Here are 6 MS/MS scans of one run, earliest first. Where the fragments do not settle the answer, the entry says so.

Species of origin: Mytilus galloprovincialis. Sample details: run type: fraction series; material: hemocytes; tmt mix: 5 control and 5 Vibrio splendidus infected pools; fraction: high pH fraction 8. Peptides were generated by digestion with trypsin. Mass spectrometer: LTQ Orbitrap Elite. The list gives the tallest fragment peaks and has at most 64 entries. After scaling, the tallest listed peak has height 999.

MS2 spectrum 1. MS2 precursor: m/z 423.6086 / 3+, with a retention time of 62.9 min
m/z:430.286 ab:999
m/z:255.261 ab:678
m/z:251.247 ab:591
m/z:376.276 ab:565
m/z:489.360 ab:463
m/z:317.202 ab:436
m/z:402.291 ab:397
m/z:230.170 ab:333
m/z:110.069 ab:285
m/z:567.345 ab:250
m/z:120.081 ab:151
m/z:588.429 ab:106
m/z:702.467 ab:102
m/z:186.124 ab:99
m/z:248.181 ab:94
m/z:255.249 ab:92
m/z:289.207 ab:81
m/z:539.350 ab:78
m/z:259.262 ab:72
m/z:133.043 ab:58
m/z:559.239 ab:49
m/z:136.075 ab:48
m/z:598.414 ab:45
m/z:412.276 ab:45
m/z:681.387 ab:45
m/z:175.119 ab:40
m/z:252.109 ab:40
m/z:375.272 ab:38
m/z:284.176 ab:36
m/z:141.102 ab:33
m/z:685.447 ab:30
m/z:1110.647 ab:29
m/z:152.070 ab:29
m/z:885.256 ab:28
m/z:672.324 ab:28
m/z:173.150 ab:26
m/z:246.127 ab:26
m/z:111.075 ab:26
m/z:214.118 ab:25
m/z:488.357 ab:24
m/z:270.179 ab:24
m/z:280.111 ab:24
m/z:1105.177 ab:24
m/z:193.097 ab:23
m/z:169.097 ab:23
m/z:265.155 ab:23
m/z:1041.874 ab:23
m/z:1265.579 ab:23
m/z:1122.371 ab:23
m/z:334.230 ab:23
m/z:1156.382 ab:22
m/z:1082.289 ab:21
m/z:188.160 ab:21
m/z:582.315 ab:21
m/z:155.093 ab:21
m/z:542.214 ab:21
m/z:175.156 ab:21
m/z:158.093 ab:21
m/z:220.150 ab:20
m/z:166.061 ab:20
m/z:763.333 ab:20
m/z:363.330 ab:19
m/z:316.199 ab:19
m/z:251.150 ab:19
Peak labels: 110.07 Imm-H, 186.12 internal-NV-CO, 214.12 internal-NV, 230.17 intact tag, 251.15 internal-IH, 252.11 internal-HN, 284.18 b3++, 289.21 a1, 317.20 b1, 376.28 y1, 402.29 a2, 412.28 b2-H2O, 430.29 b2, 489.36 y2, 539.35 a3, 567.35 b3, 588.43 y3, 681.39 b4, 685.45 y4-NH3, 702.47 y4
Top hit: [+229.1629]-SIHNVIK[+229.1629], probability 99%

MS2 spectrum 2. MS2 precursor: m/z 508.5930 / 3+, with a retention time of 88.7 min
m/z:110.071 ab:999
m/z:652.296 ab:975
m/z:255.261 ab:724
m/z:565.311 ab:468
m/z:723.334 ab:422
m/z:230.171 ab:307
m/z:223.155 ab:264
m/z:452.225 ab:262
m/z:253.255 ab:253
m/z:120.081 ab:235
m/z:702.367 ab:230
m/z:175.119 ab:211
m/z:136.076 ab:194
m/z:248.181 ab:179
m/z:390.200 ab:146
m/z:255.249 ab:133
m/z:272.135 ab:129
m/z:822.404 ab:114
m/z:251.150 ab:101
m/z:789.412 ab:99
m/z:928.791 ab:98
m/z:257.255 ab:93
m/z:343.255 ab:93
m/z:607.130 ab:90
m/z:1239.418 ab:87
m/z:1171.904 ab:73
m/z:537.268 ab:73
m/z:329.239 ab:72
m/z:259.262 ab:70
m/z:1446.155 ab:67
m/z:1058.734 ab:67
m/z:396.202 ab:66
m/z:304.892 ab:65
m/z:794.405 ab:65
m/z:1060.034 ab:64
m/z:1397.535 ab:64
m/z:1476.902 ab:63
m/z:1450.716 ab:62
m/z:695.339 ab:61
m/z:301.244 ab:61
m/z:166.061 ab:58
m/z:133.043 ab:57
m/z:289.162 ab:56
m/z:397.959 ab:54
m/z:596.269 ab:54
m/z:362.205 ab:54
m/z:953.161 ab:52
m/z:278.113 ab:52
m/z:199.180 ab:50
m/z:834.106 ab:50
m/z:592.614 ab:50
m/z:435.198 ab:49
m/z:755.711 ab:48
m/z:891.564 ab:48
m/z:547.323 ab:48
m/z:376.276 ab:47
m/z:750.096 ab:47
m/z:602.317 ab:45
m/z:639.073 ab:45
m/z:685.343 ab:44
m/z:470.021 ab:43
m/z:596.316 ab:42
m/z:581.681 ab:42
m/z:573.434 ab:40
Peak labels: 110.07 Imm-H, 120.08 Imm-F, 133.04 Imm-C(cam), 136.08 Imm-Y, 175.12 y1, 223.16 internal-HI-CO, 230.17 intact tag, 251.15 internal-HI, 272.14 y2-NH3, 278.11 internal-YN, 289.16 y2, 362.21 a1, 390.20 b1, 435.20 y3-NH3, 452.23 y3, 537.27 b2, 565.31 y4, 652.30 b3, 685.34 y5-NH3, 695.34 a4, 702.37 y5, 723.33 b4, 794.41 a5, 822.40 b5
Top hit: [+229.1629]-C[+57.0215]FDAVHIYNR, probability 99%

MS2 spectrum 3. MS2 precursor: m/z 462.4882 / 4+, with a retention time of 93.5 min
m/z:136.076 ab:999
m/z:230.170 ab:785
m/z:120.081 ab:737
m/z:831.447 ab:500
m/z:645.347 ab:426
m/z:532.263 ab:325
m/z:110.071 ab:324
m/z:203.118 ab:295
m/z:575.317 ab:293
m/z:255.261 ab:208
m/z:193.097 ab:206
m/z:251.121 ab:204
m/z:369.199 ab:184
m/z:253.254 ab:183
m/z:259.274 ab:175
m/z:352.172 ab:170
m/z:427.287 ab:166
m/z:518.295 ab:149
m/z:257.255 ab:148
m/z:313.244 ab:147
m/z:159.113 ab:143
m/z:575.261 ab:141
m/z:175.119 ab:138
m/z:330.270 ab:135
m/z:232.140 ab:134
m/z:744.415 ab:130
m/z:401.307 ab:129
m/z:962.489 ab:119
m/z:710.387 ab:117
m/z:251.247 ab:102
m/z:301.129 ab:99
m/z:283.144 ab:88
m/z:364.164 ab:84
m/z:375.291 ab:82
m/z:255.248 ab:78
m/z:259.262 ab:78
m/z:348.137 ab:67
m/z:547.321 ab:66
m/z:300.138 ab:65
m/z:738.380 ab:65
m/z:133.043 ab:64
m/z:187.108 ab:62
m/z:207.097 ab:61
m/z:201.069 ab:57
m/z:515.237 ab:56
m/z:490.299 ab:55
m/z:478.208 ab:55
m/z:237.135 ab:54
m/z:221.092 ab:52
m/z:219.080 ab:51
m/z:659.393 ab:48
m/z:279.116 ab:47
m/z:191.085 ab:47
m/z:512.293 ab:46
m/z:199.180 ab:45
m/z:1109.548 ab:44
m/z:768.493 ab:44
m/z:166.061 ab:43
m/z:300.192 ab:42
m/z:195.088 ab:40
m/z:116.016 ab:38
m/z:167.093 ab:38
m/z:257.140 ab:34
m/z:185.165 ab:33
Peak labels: 110.07 Imm-H, 120.08 Imm-F, 133.04 Imm-C(cam), 136.08 Imm-Y, 159.11 internal-SV-CO, 167.09 internal-HG-CO, 175.12 y1, 187.11 internal-SV, 191.09 internal-MS-CO, 193.10 internal-GY-CO, 195.09 internal-HG, 201.07 internal-MS-H2O, 219.08 internal-MS, 221.09 internal-GY, 230.17 intact tag, 232.14 y2, 251.12 internal-FM-CO, 279.12 internal-FM, 300.19 internal-SVL, 301.13 internal-YH, 330.27 a1, 352.17 y3-NH3, 369.20 y3, 490.30 a2, 515.24 y4-NH3, 518.30 b2, 532.26 y4, 547.32 a3, 575.32 b3, 645.35 y5, 710.39 a4, 738.38 b4, 744.42 y6, 831.45 y7, 962.49 y8, 1109.55 y9
Top hit: K[+229.1629]C[+57.0215]GYFMSVLYHGR, probability 60%; or [+229.1629]-KC[+57.0215]GYFMSVLYHGR, probability 40%
These differ only in where the modification sits.

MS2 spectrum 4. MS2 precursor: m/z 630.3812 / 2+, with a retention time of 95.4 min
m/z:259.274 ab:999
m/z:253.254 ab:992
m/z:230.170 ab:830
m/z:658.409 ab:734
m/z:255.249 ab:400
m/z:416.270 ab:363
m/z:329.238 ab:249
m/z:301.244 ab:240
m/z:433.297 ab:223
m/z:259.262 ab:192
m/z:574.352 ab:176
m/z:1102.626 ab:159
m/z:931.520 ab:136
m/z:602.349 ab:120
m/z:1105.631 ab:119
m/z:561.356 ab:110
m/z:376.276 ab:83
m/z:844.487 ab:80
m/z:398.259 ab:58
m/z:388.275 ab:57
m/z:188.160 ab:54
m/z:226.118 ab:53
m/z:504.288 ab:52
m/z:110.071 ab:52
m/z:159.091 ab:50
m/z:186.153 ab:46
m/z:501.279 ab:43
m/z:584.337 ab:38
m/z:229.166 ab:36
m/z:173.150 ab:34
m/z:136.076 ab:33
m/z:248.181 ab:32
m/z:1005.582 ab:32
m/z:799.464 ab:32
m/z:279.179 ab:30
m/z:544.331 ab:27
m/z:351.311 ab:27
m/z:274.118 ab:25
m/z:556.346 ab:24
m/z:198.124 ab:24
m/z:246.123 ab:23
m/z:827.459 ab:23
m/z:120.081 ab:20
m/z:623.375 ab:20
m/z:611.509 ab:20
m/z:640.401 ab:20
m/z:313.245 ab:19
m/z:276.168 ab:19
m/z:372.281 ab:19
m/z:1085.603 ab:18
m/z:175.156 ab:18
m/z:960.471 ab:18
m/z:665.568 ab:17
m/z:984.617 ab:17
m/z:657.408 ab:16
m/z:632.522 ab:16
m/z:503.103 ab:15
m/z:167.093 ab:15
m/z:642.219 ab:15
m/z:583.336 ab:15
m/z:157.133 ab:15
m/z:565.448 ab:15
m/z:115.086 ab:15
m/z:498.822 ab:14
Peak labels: 159.09 Imm-W, 230.17 intact tag, 301.24 a1, 329.24 b1, 376.28 y1, 388.28 a2, 398.26 b2-H2O, 416.27 b2, 433.30 y2, 544.33 y3-NH3, 561.36 y3, 574.35 a3, 584.34 b3-H2O, 602.35 b3, 640.40 y4-H2O, 658.41 y4, 799.46 a5, 827.46 b5, 844.49 y5, 931.52 y6
Top hit: [+229.1629]-VSWPQGK[+229.1629], probability 99%

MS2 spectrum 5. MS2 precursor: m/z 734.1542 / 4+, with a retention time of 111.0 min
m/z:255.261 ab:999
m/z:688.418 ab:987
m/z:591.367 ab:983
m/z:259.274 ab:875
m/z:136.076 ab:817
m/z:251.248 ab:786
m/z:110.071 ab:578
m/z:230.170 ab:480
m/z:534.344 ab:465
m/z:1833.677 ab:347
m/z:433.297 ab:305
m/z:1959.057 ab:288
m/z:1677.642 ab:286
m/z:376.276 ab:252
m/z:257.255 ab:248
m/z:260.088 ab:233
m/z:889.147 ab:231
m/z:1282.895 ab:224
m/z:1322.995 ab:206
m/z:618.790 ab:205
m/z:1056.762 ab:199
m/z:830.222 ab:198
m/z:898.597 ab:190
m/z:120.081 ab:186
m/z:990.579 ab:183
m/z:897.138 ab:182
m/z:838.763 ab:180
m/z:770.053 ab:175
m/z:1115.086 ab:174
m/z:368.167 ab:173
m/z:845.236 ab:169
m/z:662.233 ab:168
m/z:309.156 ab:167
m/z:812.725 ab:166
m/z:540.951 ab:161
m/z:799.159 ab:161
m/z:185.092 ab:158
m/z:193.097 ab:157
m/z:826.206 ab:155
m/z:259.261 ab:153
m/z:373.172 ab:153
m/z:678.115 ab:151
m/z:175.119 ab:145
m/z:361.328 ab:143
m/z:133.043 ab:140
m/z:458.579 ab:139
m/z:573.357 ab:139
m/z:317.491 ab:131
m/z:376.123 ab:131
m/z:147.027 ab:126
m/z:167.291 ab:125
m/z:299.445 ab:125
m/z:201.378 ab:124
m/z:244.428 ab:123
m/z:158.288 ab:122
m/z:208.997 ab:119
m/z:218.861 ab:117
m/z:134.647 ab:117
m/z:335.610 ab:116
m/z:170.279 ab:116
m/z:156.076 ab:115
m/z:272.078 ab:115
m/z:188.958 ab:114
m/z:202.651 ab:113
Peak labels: 110.07 Imm-H, 120.08 Imm-F, 136.08 Imm-Y, 230.17 intact tag, 260.09 b3, 373.17 b4, 376.28 y1, 433.30 y2, 534.34 y3, 573.36 y4-H2O, 591.37 y4, 688.42 y5, 990.58 b7, 1115.09 b19-NH3++
Top hit: SGDIIK[+229.1629]FNHVVTNIGNGYSPGTGK[+229.1629], probability 90%
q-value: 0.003

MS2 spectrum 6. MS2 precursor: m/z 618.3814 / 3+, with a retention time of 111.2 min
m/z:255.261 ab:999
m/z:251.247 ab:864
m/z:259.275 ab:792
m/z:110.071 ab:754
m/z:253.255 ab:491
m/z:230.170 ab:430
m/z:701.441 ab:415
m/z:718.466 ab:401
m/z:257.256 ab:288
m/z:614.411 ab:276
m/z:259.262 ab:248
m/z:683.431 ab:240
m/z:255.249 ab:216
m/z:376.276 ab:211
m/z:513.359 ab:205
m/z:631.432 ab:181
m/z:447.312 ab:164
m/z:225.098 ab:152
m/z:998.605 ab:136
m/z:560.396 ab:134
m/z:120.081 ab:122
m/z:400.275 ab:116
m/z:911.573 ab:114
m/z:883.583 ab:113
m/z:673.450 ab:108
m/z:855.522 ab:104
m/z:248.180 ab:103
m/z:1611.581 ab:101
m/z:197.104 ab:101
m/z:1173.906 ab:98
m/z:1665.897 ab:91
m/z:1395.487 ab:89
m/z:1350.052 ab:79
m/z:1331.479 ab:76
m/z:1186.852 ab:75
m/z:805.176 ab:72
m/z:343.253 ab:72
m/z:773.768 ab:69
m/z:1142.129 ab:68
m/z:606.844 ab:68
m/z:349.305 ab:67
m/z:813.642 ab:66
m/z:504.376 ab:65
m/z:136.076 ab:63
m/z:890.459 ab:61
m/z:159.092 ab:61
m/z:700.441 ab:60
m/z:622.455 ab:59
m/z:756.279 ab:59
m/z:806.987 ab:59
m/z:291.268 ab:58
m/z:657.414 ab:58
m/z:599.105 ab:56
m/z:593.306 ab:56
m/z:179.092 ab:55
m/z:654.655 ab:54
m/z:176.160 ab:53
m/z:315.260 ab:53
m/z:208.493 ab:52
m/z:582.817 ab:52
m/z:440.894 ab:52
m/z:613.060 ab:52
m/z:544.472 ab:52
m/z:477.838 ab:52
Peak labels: 110.07 Imm-H, 230.17 intact tag, 315.26 a1, 343.25 b1, 376.28 y1, 400.28 b2, 447.31 y2, 513.36 b3, 560.40 y3, 593.31 internal-PLSHSA, 614.41 b4, 631.43 y4, 683.43 b5-H2O, 701.44 b5, 718.47 y5, 855.52 y6, 883.58 a7, 911.57 b7, 998.61 b8
Top hit: [+229.1629]-IGLTSPLSHSALAK[+229.1629], probability 99%